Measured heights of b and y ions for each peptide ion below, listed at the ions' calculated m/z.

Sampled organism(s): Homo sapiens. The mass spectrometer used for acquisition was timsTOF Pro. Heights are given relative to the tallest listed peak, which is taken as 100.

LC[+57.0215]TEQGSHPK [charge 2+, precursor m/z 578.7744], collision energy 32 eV
{1043.458, 100%} <y9>;
{913.383, 16%} <b8>;
{883.427, 39%} <y8>;
{782.379, 23%} <y7>;
{653.337, 44%} <y6>;
{525.278, 5%} <y5>;
{381.224, 22%} <y3>;
{375.170, 53%} <b3>;
{244.166, 60%} <y2>

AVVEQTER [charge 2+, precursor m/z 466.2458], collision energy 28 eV
{860.447, 20%} <y7>;
{761.379, 63%} <y6>;
{662.310, 25%} <y5>;
{533.268, 100%} <y4>;
{405.209, 21%} <y3>;
{270.181, 40%} <b3>

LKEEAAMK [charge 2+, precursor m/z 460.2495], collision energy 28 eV
{806.408, 24%} <y7>;
{773.386, 22%} <b7>;
{678.313, 100%} <y6>;
{642.346, 22%} <b6>;
{571.309, 18%} <b5>;
{549.270, 35%} <y5>;
{420.228, 23%} <y4>;
{371.229, 17%} <b3>;
{349.190, 8%} <y3>;
{278.153, 6%} <y2>;
{242.186, 25%} <b2>

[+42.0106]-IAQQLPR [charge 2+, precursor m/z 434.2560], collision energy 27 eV
{641.373, 35%} <y5>;
{596.340, 52%} <b5>;
{513.314, 40%} <y4>;
{483.256, 39%} <b4>;
{385.256, 100%} <y3>;
{272.172, 66%} <y2>

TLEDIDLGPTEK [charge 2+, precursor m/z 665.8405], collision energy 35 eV
{1116.542, 48%} <y10>;
{987.499, 38%} <y9>;
{872.472, 25%} <y8>;
{759.388, 28%} <y7>;
{644.361, 43%} <y6>;
{531.277, 17%} <y5>;
{474.256, 100%} <y4>;
{459.209, 31%} <b4>